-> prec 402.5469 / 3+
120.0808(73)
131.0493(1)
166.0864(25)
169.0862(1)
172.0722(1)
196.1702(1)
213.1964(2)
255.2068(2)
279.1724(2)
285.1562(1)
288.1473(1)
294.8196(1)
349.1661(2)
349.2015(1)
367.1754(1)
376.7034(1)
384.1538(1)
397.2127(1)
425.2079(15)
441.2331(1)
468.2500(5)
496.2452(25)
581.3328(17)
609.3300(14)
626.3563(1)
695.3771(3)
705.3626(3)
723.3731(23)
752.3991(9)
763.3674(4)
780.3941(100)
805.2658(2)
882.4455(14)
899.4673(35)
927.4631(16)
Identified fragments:
166.09 y1
279.17 y2
288.15 b2
425.21 b3
496.25 b4
609.33 b5
723.37 b6
780.39 b7
927.46 b8
705.36 b6-H2O
763.37 b7-NH3
397.21 a3
468.25 a4
581.33 a5
695.38 a6
752.40 a7
899.47 a8
172.07 internal NG
285.16 internal ING
120.08 imm F
Proposed peptide: RMHAINGFLF
Match confidence: very strong
Mods: none
Calculated mass: 1204.6175 Da
Precursor error: +1.1 ppm
Backbone bonds with an ion: 8 of 9
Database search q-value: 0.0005
Residues whose order the peaks leave open: R1-M2

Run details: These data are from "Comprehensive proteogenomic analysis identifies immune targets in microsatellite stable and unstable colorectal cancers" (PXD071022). Sample origin: Homo sapiens. HLA class I immunopeptidomics of primary colorectal tumours was combined with matched RNA-seq. The aim was to find tumour-associated and aberrantly expressed tumour-specific antigens, and to test whether microsatellite-stable tumours are antigen poor compared with microsatellite-unstable ones. Each tumour gave one immunoprecipitation, injected twice. Frozen tumour tissue was homogenised and lysed in CHAPS. MHC I complexes were immunoprecipitated with W6/32, eluted with acid and peptides desalted on C18 stage tips. Runs used a nanoLC Aurora 25 cm C18 column with a 106 min gradient on an Orbitrap Ascend in DDA mode. Data were acquired on peptides that had not been treated with a protease. Instrument used: Orbitrap Ascend.